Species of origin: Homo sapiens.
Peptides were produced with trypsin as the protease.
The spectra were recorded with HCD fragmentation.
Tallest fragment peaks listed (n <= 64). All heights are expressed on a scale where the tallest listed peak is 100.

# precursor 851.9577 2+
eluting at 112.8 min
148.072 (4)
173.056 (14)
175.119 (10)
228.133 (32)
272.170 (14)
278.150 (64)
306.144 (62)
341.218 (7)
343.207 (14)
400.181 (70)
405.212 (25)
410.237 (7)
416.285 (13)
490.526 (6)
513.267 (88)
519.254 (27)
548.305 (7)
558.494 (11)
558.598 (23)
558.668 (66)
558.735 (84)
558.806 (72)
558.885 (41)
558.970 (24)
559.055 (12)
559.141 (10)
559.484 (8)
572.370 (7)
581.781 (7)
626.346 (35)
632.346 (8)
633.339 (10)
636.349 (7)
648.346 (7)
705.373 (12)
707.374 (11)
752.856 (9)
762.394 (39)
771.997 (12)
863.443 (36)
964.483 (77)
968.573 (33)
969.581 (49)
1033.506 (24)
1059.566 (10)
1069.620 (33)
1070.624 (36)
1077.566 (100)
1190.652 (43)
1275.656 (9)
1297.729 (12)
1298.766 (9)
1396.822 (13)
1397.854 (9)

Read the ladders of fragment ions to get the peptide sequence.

Since the precursor at m/z 851.9577 has charge 2+, its neutral mass is 1701.901 Da.

The y ladder begins at 19.018 (water plus a proton) and is read from the C-terminus:
y1 175.119: +156.101 = R
y2 272.170: +97.051 = P
y3 343.207: +71.037 = A
y? 648.346: +305.139 = an open gap
y? 705.373: +57.027 = G
y? 762.394: +57.021 = G
y? 863.443: +101.049 = T
y? 964.483: +101.040 = T
y? 1077.566: +113.083 = L/I
y? 1190.652: +113.086 = L/I
Last y ion to MH+: 512.26 = an open gap

b ladder, starting at 1.007 for a proton, read from the N-terminus:
b? 173.056: +172.049 = tentatively D + G, order unknown
b? 400.181: +227.125 = tentatively A + R, or L/I + N, or Q + V, order unknown
b? 513.267: +113.086 = L/I
b? 626.346: +113.079 = L/I

So far the sequence reads [172.049 Da][227.125 Da]LLLTTGG[305.139 Da]APR, with masses in place of the unread parts. I and L are not distinguished.

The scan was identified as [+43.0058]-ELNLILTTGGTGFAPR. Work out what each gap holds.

[+43.0058]-E weighs 172.048, for the gap of 172.049.
LN weighs 227.127, for the gap of 227.125.
TGF weighs 305.138, for the gap of 305.139.
Its calculated mass is 1701.905 Da, and the precursor gives 1701.901.

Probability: 99%
Identified fragments: y1 175.12; y2 272.17; y3 343.21; y6 648.35; y7 705.37; y8 762.39; y9 863.44; y10 964.48; y11 1077.57; y12 1190.65; b1 173.06; b3 400.18; b4 513.27; b5 626.35; y11-H2O 1059.57; int(TGF) 306.14; int(LNL) 341.22